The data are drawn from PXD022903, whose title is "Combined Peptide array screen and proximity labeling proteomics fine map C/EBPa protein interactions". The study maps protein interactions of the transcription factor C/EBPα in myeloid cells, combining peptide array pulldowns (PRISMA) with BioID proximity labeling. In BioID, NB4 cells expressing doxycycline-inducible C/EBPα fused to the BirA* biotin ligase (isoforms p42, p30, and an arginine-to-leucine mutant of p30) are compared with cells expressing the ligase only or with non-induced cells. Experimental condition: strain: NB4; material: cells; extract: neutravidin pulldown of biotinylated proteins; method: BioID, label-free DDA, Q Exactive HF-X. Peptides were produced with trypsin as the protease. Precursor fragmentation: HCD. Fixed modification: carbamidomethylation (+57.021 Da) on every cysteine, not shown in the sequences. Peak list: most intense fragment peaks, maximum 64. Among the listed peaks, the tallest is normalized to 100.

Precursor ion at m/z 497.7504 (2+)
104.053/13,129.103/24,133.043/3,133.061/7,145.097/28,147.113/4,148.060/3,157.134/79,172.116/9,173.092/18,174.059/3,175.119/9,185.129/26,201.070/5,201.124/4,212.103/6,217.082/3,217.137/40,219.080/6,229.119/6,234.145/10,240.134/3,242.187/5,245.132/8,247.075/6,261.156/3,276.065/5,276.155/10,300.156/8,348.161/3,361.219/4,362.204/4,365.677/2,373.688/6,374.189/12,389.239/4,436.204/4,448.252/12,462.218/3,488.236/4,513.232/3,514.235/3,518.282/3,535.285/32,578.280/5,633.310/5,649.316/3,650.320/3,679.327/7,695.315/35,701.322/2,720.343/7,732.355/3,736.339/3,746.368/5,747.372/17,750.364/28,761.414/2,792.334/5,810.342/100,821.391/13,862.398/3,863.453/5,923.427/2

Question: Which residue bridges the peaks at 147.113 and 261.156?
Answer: Between the peaks lies a gap of 114.043, matching asparagine (N), for which the residue mass is 114.043.

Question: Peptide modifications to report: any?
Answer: Negative.

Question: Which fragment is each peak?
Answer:
  147.113 y1 +K
  261.156 y2 +N
  362.204 y3 +T
  578.280 y5 +TD
  679.327 y6 +T
  750.364 y7 +A
  863.453 y8 +L
  245.132 b2 +ML
  129.103 y1-H2O
  732.355 y7-H2O
  217.137 a2
  104.053 imm. M

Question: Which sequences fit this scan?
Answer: MLATTDTNK - 99%

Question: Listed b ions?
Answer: b2.

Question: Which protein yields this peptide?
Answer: Ras-responsive element-binding protein 1 (RREB1, Q92766), residues 1184 to 1192.

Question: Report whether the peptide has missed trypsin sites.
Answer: There are none.